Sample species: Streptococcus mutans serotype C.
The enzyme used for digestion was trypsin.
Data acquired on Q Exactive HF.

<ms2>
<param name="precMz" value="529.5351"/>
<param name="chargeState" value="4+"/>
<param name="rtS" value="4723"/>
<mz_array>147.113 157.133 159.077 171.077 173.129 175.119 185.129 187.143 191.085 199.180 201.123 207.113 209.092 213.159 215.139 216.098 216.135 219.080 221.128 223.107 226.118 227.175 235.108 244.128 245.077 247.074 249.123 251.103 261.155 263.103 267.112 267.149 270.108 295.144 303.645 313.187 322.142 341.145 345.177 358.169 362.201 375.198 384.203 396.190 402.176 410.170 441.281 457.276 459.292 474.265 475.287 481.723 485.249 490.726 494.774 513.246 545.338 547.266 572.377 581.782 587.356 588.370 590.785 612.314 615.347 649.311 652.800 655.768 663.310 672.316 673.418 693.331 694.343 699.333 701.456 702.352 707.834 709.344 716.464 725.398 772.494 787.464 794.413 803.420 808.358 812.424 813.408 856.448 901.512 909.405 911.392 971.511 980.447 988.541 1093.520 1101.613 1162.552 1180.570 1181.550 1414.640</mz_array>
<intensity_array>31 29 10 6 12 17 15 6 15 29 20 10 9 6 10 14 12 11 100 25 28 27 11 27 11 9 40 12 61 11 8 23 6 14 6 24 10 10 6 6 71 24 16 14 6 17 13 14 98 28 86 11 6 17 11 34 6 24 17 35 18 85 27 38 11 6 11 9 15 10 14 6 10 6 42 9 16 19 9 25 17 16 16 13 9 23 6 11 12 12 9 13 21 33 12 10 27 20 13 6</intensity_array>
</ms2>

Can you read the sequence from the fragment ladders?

Neutral precursor mass: 2114.111 Da, from m/z 529.5351 at charge 4+.

y series (read from the C-terminus; start 19.018, water plus a proton):
y1 147.113: +128.095 = K
y2 261.155: +114.042 = N
y3 362.201: +101.046 = T
y4 475.287: +113.086 = L/I
y5 588.370: +113.083 = L/I
y6 701.456: +113.086 = L/I
y7 772.494: +71.038 = A
Gap from the last y ion to MH+: 1342.62 = an open gap

b series | from N-terminus | start H+ (1.007):
b 693.331: +692.324 = an open gap
b 808.358: +115.027 = tentatively D
b 909.405: +101.047 = T
b 980.447: +71.042 = A
b 1093.520: +113.073 = L/I
b 1180.570: +87.050 = S

Across the two ladders, b 1180.570 to the complement of y 772.494: 163.06 = Y

That gives <gap 692.324><gap 115.027>TALSYALLLTNK; these steps do not settle the rest. L stands for leucine or isoleucine, which have the same mass.

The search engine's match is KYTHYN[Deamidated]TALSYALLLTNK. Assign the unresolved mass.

The gap of 692.324 is KYTHY, calculated 692.328.
The gap of 115.027 is N[Deamidated], calculated 115.027.
Peptide mass: 2114.105 Da (calculated).

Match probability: 0.95
Peak labels:
475.287 → y4
588.370 → y5
362.201 → y3
261.155 → y2
701.456 → y6
581.782 → b10-H2O^2
513.246 → b4-NH3
147.113 → y1
1162.552 → b10-H2O
590.785 → b10^2
244.128 → y2-NH3
375.198 → b3-H2O
547.266 → b9^2
980.447 → b8
1180.570 → b10
490.726 → b8^2
772.494 → y7
707.834 → b12^2
663.310 → b11-H2O^2
457.276 → y4-H2O
1093.520 → b9
909.405 → b7
481.723 → b8-H2O^2
672.316 → b11^2
808.358 → b6
1414.640 → b12
345.177 → y3-NH3
699.333 → b12-NH3^2
402.176 → YTH internal
693.331 → b5